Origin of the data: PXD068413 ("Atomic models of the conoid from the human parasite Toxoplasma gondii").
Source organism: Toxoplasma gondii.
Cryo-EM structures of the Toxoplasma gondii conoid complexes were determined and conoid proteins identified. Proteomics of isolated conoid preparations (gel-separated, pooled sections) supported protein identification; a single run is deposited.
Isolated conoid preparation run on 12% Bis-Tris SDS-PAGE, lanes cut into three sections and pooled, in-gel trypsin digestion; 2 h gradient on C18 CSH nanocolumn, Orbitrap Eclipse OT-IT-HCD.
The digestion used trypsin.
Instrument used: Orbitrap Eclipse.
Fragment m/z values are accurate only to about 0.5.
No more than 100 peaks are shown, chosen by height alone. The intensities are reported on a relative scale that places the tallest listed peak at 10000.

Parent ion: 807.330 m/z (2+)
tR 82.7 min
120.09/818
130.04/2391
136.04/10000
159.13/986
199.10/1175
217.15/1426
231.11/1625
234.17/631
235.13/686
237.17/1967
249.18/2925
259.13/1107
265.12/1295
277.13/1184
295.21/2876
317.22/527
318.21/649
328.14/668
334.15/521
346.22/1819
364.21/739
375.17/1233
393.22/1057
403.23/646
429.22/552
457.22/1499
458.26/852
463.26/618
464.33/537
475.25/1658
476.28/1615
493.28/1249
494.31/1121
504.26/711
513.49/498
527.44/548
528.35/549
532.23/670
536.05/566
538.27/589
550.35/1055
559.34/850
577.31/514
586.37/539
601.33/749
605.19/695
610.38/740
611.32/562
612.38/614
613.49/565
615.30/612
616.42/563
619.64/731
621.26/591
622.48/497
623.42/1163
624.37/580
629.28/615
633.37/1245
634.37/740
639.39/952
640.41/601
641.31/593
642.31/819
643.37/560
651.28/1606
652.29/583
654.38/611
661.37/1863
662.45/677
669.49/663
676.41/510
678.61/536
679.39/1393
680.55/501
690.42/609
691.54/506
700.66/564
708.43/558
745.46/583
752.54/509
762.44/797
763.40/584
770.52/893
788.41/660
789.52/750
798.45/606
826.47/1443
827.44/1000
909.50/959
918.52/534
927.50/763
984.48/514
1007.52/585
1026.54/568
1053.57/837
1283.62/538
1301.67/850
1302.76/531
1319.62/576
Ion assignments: 120.09 is imm F; 136.04 is imm Y; 159.13 is imm W; 249.18 is a2; 259.13 is b2-18; 277.13 is b2; 295.21 is y2; 346.22 is b3-18; 364.21 is b3; 475.25 is b4-18; 493.28 is b4; 612.38 is y5-18; 651.28 is a5; 661.37 is b5-18; 662.45 is b5-18 iso1; 679.39 is b5; 680.55 is b5 iso1; 788.41 is y7; 826.47 is b6; 909.50 is b7-18; 927.50 is b7; 984.48 is b8; 1053.57 is b9-18
Putative peptide: EFSEWM[+15.9949]TGSM[+15.9949]TYL
Match confidence: 99%
Chemical formula: C71H100N14O25S2; Share of listed intensity explained: 38%; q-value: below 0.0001; Observed mass: 1612.645 Da